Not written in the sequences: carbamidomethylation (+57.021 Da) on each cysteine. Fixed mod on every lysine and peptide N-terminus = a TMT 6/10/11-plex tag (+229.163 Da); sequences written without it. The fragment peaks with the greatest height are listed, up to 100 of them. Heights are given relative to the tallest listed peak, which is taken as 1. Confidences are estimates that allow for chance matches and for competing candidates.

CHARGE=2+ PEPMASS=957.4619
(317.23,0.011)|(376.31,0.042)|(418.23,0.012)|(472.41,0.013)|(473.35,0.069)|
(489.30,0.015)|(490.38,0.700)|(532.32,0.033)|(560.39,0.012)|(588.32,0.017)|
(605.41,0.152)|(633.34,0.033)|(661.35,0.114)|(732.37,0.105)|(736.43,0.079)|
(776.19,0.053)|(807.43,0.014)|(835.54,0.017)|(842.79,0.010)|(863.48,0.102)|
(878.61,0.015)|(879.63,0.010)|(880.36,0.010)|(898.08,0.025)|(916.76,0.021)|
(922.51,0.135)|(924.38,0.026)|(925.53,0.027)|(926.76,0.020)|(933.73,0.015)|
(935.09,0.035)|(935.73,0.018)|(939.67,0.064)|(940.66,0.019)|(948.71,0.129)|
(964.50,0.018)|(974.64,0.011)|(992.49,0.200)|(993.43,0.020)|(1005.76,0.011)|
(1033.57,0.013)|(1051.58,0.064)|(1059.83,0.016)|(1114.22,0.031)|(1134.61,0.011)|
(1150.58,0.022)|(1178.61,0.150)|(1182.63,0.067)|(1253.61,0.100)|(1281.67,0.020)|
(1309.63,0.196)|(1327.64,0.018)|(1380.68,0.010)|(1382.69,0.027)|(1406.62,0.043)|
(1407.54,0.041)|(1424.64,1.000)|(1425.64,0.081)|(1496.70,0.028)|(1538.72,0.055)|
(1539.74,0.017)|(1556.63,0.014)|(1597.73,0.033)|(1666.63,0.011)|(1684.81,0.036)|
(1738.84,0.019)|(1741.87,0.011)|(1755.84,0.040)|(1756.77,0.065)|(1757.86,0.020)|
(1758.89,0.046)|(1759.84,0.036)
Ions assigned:
y1 +K: 376.31
y2 +N: 490.38
y3 +N[+0.9840]: 605.41
y4 +M: 736.43
y5 +W: 922.51
y6 +E: 1051.58
y7 +M: 1182.63
y8 +A: 1253.61
y9 +E: 1382.69
y10 +N: 1496.70
y11 +T: 1597.73
b3 +STN: 532.32
b4 +E: 661.35
b5 +A: 732.37
b6 +M: 863.48
b7 +E: 992.49
b8 +W: 1178.61
b9 +M: 1309.63
b10 +N[+0.9840]: 1424.64
b11 +N: 1538.72
y2-NH3: 473.35
b10-H2O: 1406.62
a4: 633.34
a8: 1150.58
a9: 1281.67
precursor-H2O^2: 948.71
b7 M+1: 993.43
b10 M+1: 1425.64
b11 M+1: 1539.74
Ranking: {"STNEAMEWMN[+0.9840]NK": "near certain"}
Precursor error: +1.4 ppm; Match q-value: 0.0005; Taxon: Homo sapiens; Measured neutral mass: 1912.909 Da

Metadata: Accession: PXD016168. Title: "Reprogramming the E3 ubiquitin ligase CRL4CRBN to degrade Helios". Sample organism: Homo sapiens. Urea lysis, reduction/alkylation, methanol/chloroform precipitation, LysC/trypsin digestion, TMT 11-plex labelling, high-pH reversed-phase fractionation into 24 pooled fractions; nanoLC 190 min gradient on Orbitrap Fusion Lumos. Recorded for this sample: run type: fraction series; strain: Jurkat; material: cells; health: T-cell acute lymphoblastic leukemia cell line; time: 4 hours; tmt channels: vehicle (DMSO) x3, ALV1 1 µM, ALV2 1 µM; fraction: 8. Enzymatic digestion was performed using trypsin. Measured on Orbitrap Fusion Lumos (CID). Expect fragment mass errors of up to 0.5 m/z.